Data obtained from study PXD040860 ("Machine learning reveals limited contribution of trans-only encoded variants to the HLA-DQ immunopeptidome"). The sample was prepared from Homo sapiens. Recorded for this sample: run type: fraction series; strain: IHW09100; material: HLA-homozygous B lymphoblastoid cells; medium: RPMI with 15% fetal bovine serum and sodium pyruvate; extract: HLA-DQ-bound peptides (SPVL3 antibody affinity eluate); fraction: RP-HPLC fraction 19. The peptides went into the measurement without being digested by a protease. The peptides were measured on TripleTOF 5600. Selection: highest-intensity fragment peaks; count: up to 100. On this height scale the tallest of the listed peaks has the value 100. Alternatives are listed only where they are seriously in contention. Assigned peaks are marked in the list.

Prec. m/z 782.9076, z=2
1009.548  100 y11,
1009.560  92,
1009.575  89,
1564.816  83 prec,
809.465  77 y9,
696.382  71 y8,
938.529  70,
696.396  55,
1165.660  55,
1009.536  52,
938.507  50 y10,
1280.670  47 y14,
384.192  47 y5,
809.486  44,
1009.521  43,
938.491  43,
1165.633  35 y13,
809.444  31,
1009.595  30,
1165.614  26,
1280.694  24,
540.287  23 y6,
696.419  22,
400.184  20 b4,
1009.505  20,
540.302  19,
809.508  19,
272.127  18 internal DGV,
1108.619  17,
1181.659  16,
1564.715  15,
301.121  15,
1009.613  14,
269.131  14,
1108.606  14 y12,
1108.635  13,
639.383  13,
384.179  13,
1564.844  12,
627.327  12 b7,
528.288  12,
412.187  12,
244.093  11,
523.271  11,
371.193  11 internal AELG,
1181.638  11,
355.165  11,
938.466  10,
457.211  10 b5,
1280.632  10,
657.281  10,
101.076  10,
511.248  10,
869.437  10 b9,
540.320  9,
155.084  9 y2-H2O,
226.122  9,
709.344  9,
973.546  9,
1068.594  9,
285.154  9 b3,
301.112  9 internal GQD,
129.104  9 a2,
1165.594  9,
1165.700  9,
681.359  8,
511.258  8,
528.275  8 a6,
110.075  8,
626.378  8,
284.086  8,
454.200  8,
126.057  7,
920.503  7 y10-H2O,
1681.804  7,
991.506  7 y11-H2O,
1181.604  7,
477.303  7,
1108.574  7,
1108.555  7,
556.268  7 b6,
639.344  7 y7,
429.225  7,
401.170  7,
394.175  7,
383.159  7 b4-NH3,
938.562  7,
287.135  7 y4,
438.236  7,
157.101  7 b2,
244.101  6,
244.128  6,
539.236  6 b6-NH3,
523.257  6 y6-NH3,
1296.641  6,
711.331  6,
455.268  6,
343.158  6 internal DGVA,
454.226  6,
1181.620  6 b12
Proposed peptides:
#1 VGQDGVAELGVRPGGGP - near certain, 99%
Theoretical neutral mass: 1563.8005 Da
Error: +0.1 ppm
Matched intensity: 38%
Backbone bonds with an ion: 12 of 16
Protein match: Immunoglobulin superfamily member 8 (IGSF8, Q969P0)
Residues: 500-516
Organism: Homo sapiens
Observed mass: 1563.801 Da